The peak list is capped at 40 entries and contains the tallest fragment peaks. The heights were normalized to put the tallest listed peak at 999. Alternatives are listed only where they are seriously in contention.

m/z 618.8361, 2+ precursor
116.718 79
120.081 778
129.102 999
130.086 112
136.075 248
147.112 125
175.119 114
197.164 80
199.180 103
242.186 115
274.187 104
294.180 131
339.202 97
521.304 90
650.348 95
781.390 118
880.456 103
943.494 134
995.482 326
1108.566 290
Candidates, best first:
1) KLDVMENIFK (confident, 99%)
Modifications: none
Elemental formula: C56H93N13O16S
Theoretical neutral mass: 1235.6584 Da
Share of listed intensity explained: 83%
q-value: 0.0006
Measured neutral mass: 1235.658 Da
Order not shown by the fragments: N7-I8
Assigned peaks: 147.112 y1+ +K | 294.180 y2+ +F | 521.304 y4+ +NI | 650.348 y5+ +E | 781.390 y6+ +M | 880.456 y7+ +V | 995.482 y8+ +D | 1108.566 y9+ +L | 242.186 b2+ +KL | 943.494 b8+ | 129.102 y1-H2O+ | 130.086 y1-NH3+ | 339.202 b3-H2O+ | 120.081 imm. F

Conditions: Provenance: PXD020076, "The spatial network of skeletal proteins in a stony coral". Organism(s): Stylophora pistillata. Experimental condition: material: skeleton (cleaned skeletal powder); treatment: BS3 cross-linking; extract: EDTA-soluble skeletal organic matrix. The protease here was trypsin. The mass spectrometer used for acquisition was Q Exactive HF.